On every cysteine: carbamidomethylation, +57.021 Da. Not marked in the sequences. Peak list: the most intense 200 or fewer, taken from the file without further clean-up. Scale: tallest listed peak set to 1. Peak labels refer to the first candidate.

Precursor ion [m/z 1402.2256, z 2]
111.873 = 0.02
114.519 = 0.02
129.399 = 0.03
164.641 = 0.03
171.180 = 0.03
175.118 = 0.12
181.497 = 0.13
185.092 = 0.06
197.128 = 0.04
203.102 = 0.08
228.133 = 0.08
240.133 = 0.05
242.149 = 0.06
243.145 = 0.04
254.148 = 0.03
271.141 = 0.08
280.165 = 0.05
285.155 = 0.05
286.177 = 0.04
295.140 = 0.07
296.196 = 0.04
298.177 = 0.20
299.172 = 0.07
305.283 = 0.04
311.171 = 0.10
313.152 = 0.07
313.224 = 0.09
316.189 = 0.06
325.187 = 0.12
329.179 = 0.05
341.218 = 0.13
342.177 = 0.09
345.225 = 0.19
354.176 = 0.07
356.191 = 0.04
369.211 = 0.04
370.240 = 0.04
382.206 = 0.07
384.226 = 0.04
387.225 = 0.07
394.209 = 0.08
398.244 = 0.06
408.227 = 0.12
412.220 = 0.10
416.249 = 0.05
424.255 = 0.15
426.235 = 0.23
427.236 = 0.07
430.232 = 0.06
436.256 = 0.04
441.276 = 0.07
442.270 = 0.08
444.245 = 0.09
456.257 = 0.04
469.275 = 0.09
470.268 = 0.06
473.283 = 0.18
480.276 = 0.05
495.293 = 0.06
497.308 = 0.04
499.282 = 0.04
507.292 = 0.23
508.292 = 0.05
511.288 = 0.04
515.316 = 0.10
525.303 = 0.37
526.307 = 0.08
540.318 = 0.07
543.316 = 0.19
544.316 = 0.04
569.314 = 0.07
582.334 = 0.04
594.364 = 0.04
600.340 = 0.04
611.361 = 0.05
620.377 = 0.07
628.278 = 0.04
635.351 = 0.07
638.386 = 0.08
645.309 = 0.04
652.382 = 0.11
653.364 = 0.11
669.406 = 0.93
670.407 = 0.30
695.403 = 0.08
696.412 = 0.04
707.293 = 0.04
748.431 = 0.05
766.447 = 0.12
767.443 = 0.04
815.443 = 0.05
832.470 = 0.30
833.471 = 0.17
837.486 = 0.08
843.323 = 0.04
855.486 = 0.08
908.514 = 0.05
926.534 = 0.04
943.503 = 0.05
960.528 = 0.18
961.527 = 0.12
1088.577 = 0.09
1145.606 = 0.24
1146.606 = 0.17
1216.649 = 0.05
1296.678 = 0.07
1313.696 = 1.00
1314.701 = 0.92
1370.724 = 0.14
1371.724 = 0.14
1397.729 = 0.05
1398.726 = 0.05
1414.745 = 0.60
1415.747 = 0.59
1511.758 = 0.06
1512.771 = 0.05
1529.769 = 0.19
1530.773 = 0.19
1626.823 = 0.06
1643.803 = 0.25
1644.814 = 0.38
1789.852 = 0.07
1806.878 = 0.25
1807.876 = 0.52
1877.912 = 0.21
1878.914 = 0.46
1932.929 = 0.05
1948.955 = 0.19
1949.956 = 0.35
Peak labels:
m/z 175.118: y(1)
m/z 185.092: b(2)-H2O
m/z 197.128: internal PV
m/z 203.102: b(2)
m/z 228.133: internal VQ
m/z 242.149: internal IAG
m/z 271.141: internal GAAA
m/z 285.155: internal VQG
m/z 286.177: internal TIA
m/z 298.177: b(3)-H2O
m/z 299.172: internal QGL
m/z 316.189: b(3)
m/z 325.187: internal PVQ
m/z 341.218: internal IAGV
m/z 345.225: y(3)
m/z 354.176: internal PAGQ
m/z 369.211: b(4)-H2O
m/z 382.206: internal PVQG
m/z 387.225: b(4)
m/z 416.249: a(5)
m/z 426.235: b(5)-H2O
m/z 427.236: b(5)-H2O iso1
m/z 444.245: b(5)
m/z 456.257: y(4)-NH3
m/z 473.283: y(4)
m/z 495.293: internal PVQGL
m/z 515.316: a(6)
m/z 525.303: b(6)-H2O
m/z 526.307: b(6)-H2O iso1
m/z 543.316: b(6)
m/z 544.316: b(6) iso1
m/z 638.386: b(7)-H2O
m/z 652.382: y(6)-NH3
m/z 669.406: y(6)
m/z 670.407: y(6) iso1
m/z 695.403: b(8)-H2O
m/z 696.412: b(8)-H2O iso1
m/z 766.447: b(9)-H2O
m/z 815.443: y(7)-NH3
m/z 832.470: y(7)
m/z 833.471: y(7) iso1
m/z 837.486: b(10)-H2O
m/z 855.486: b(10)
m/z 908.514: b(11)-H2O
m/z 926.534: b(11)
m/z 943.503: y(8)-NH3
m/z 960.528: y(8)
m/z 961.527: y(8) iso1
m/z 1088.577: y(9)
m/z 1145.606: y(10)
m/z 1146.606: y(10) iso1
m/z 1216.649: y(11)
m/z 1296.678: y(12)-NH3
m/z 1313.696: y(12)
m/z 1314.701: y(12) iso1
m/z 1397.729: y(13)-NH3
m/z 1398.726: y(13)-NH3 iso1
m/z 1414.745: y(13)
m/z 1415.747: y(13) iso1
m/z 1511.758: y(14)-H2O
m/z 1512.771: y(14)-H2O iso1
m/z 1529.769: y(14)
m/z 1530.773: y(14) iso1
m/z 1643.803: y(15)
m/z 1644.814: y(15) iso1
m/z 1789.852: y(16)-NH3
m/z 1806.878: y(16)
m/z 1807.876: y(16) iso1
m/z 1877.912: y(17)
m/z 1878.914: y(17) iso1
m/z 1948.955: y(18)
m/z 1949.956: y(18) iso1
Putative peptide: TTIAGVIGAAAAYNDTPAGQQYPVQGLR
Confidence: 99%
Modified residues: none
Elemental formula: C123H195N35O40
Monoisotopic mass: 2802.4301 Da
Mass error: +2.4 ppm
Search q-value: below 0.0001
Measured neutral mass: 2802.437 Da
Residues whose order the peaks leave open: I7-A10, P23-V24, G26-L27

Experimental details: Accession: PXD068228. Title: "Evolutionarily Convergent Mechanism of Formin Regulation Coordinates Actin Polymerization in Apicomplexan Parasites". Sample organism: Toxoplasma gondii ME49. Recorded for this sample: strain: ME49; extract: in-gel tryptic digest. Protease used: trypsin. Mass spectrometer: Orbitrap Eclipse.